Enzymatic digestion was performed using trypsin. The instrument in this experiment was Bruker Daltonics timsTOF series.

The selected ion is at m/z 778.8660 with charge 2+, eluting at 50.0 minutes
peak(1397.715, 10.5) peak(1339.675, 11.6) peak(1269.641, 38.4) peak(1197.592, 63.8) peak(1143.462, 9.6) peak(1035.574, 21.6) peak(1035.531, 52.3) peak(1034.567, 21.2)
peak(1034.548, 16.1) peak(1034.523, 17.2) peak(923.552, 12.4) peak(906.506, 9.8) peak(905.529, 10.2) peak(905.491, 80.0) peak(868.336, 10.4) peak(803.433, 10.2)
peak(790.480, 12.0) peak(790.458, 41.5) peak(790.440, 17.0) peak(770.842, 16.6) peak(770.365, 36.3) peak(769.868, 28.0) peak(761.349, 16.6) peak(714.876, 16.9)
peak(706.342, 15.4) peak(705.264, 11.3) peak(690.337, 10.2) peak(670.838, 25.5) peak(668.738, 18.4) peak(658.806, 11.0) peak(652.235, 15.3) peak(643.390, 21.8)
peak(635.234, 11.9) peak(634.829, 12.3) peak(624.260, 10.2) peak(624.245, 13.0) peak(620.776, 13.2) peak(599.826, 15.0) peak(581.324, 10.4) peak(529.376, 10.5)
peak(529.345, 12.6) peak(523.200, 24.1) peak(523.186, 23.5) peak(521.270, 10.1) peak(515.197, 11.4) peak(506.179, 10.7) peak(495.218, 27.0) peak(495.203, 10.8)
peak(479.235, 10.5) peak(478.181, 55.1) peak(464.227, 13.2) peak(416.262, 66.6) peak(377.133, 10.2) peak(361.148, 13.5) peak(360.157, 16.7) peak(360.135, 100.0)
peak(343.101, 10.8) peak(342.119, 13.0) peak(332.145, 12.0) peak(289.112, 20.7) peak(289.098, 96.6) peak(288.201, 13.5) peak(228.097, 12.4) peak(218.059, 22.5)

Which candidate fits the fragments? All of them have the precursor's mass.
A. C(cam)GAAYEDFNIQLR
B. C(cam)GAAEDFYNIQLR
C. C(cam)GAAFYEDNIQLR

The peptide is C(cam)GAAYEDFNIQLR (A). Counting the matched b and y ions gives 15 for A, 10 for B and 10 for C.

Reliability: 99%
Marked peaks: {"218.059": "b2", "288.201": "y2", "289.098": "b3", "342.119": "b4-H2O", "360.135": "b4", "416.262": "y3", "495.203": "a5", "523.200": "b5", "529.345": "y4", "624.245": "a6", "634.829": "y10++", "643.390": "y5", "652.235": "b6", "690.337": "y12-NH3++", "769.868": "precursor-H2O++", "770.365": "precursor-H2O++ isotope", "790.458": "y6", "905.491": "y7", "1034.523": "y8", "1197.592": "y9", "1339.675": "y11"}